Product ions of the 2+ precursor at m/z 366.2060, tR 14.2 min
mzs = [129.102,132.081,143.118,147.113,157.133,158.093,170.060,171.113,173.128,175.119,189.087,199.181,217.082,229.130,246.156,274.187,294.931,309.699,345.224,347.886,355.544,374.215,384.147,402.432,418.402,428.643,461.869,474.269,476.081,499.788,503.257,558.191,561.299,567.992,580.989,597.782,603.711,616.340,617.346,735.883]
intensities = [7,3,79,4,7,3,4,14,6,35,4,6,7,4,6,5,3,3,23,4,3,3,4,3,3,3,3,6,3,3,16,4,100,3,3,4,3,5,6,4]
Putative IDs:
* GISEVAR	99%
Precursor error: +0.1 ppm | Cleavages seen: 5 of 6 | From protein: Phosphate starvation-inducible protein PhoH (THSYN_07410, A0A2K8U5C6) | Organism: Candidatus Thiodictyon | Precursor neutral mass: 730.397 Da
Fragment ions: 143.12 a2 | 158.09 y1-NH3 | 171.11 b2 | 175.12 y1 | 189.09 SE-CO internal | 217.08 SE internal | 229.13 y2-NH3 | 246.16 y2 | 345.22 y3 | 474.27 y4 | 561.30 y5

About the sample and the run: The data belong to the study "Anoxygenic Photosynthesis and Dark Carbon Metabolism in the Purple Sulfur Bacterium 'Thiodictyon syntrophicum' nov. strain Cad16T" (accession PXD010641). The sample under study is from Candidatus Thiodictyon syntrophicum str. Cad16. Purple sulfur bacterium str. Cad16T cultures were incubated in dialysis bags in the Lake Cadagno chemocline for three months. Samples were taken during day (light) and night (dark) to compare the proteome by label-free quantitative proteomics. Recorded for this sample: strain: Cad16T; genome: GCA_002813775.1; material: cells from in situ dialysis bag culture; medium: autotrophic Pfennig's medium II; setting: Lake Cadagno chemocline, in situ. Enzyme used for proteolysis: trypsin. Instrument: Q Exactive (fragmentation by HCD).